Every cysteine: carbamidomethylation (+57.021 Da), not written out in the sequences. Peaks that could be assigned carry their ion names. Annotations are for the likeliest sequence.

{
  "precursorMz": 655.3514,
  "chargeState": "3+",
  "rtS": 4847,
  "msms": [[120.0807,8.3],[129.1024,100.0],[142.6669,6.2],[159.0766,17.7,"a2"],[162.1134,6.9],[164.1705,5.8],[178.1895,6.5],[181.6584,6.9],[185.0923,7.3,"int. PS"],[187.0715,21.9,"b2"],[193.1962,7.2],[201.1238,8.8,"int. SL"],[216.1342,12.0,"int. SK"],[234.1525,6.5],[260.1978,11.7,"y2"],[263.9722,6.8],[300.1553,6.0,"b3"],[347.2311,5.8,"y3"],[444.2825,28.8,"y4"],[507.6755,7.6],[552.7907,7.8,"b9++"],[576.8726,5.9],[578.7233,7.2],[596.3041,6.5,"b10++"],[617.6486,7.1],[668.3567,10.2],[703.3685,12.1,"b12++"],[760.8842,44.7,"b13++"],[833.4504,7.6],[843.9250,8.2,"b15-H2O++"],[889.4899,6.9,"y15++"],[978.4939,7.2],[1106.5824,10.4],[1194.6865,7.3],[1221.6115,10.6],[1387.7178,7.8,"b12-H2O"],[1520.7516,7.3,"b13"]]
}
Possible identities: {"DALDKIRYESLTDPSKL": 0.99}
PTMs: none
Elemental formula: C86H142N22O30
Calculated mass: 1963.0262 Da
Precursor mass error: +3.1 ppm
Bonds covered: 8 of 16
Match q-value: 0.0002
Source protein: Heat shock protein 83 (LOC113496266, A0A7E5VSK5)
Protein's organism: Trichoplusia ni
Observed mass: 1963.032 Da

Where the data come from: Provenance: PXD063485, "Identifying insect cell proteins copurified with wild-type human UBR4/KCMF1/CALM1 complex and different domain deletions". Species of origin: Trichoplusia ni. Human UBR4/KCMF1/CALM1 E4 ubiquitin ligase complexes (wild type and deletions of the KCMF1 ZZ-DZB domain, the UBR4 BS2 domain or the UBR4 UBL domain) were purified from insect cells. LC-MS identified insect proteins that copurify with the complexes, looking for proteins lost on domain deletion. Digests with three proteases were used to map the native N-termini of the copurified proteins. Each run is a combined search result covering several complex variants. Sample conditions: strain: High Five cells; material: purified recombinant human UBR4/KCMF1/CALM1 complex with copurified insect proteins; extract: HisTrap affinity and size-exclusion purification. Peptides were generated by digestion with Asp-N. Instrument: Orbitrap Exploris 480 (fragmentation by HCD).